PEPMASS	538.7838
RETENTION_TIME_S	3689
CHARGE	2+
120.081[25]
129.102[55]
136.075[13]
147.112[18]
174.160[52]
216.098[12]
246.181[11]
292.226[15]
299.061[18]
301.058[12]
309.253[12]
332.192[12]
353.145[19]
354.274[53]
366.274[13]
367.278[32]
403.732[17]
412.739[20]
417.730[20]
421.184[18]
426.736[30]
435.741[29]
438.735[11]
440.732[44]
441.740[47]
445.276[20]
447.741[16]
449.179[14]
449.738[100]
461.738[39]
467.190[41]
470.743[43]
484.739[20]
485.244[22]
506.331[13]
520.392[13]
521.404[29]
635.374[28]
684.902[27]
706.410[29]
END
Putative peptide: (pyro)-QSATAEFIVK, probability 90%
Modifications: cyclisation to pyroglutamate on the N-terminus | Chemical formula: C49H77N11O16 | Calculated monoisotopic mass: 1075.5550 Da | Mass error: -1.8 ppm | Explained intensity: 19% | Backbone bonds with an ion: 5 of 9 | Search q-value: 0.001 | Organism: Candida albicans | Observed mass: 1075.553 Da | Residues whose order the peaks leave open: Q1-T4, F7-I8
Assignments:
imm. F 120.081
y1-H2O 129.102
y1 147.112
y2 246.181
b4-H2O 353.145
y4 506.331
y5 635.374
y6 706.410

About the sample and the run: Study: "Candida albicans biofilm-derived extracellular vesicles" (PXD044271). The specimen is from Candida albicans. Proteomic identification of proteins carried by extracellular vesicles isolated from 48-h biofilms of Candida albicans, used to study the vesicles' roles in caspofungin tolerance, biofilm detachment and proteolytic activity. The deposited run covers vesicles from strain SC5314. The peptides come from proteins digested with trypsin. Acquired on Q Exactive HF.